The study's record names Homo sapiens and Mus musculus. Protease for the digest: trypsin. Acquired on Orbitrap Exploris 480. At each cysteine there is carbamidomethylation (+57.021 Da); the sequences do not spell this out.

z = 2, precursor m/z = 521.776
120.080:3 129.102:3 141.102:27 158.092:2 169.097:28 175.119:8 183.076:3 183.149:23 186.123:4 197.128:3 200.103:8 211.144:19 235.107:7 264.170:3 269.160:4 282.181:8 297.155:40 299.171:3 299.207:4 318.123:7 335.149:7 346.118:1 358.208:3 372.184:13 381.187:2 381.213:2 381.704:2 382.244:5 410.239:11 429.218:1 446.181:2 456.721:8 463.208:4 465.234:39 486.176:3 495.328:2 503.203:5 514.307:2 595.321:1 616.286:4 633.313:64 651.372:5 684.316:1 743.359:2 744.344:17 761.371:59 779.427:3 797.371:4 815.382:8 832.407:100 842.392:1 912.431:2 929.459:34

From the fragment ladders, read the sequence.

Precursor m/z = 521.776, charge = 2+, neutral mass = 1041.537 Da.

Start at 19.018 (water plus a proton) and follow the y series from the C-terminus:
y1 175.119: +156.101 = R
y2 335.149: +160.030 = C(+57.02)
y3 463.208: +128.059 = Q
y5 633.313: +170.105 = maybe A + V, or G + L/I; order not shown
y6 761.371: +128.058 = Q
y7 832.407: +71.036 = A
y8 929.459: +97.052 = P
Subtracting the last y ion from MH+: 113.09 = L/I

b series, N-terminal residue first, counted from a proton (1.007):
b2 211.144: +210.137 = maybe L/I + P; order not shown
b3 282.181: +71.037 = A
b4 410.239: +128.058 = Q

Result: LPAQ<gap 170.105>QCR, incomplete where a mass is shown. Read L as L or I.

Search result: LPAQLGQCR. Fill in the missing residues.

LG accounts for the 170.105 gap (calc. 170.106).
Calculated mass 1041.539 Da; observed 1041.537 Da.

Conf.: 0.99
Ion assignments: y1 175.12, y2 335.15, y3 463.21, y5 633.31, y6 761.37, y6++ 381.19, y7 832.41, y8 929.46, y8++ 465.23, b2 211.14, b3 282.18, b4 410.24, y1-NH3 158.09, y2-NH3 318.12, y3-NH3 446.18, y4-NH3 503.20, y5-NH3 616.29, y6-NH3 744.34, y7-NH3 815.38, y8-NH3 912.43, y8-NH3++ 456.72, b3-H2O 264.17, a2 183.15, a4 382.24, internal PA-CO 141.10, internal PA 169.10, internal AQ 200.10, internal PAQ 297.16, internal QLG 299.17, internal GQC 346.12, internal PAQLGQ 595.32